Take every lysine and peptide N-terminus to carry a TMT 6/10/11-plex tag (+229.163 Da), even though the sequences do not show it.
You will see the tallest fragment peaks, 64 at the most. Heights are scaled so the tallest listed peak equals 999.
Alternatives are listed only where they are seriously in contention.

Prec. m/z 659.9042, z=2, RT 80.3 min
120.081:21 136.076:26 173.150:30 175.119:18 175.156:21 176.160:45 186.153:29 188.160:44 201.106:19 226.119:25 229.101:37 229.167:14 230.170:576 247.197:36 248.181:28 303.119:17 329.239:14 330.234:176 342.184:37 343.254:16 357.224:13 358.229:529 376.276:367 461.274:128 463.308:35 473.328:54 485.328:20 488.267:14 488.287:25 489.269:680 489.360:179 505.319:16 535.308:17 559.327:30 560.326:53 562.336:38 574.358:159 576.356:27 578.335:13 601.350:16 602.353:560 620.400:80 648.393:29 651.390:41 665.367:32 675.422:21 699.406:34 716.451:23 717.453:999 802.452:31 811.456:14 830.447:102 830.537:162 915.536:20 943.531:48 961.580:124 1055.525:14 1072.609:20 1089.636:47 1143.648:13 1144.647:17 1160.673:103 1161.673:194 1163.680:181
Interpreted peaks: 201.106: internal PM-CO | 229.101: internal PM | 230.170: cleaved tag | 330.234: a1 | 342.184: internal MLP | 358.229: b1 | 376.276: y1 | 461.274: a2 | 489.269: b2 | 489.360: y2 | 574.358: a3 | 602.353: b3 | 620.400: y3 | 651.390: parent-NH3^2 | 699.406: b4 | 717.453: y4 | 802.452: a5 | 830.447: b5 | 830.537: y5 | 915.536: a6 | 943.531: b6 | 961.580: y6
Best candidate: QMLPMLK - 99%
PTMs: only the fixed ones | Elemental formula: C54[13C]8H109N11[15N]2O13S2 | Calculated mass: 1317.7918 Da | Mass error: +1.5 ppm | Explained intensity: 78% | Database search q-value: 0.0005 | Species: Drosophila melanogaster

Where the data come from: Sample: Drosophila melanogaster. Enzyme: trypsin. Spectra from Orbitrap Fusion, fragmentation method HCD.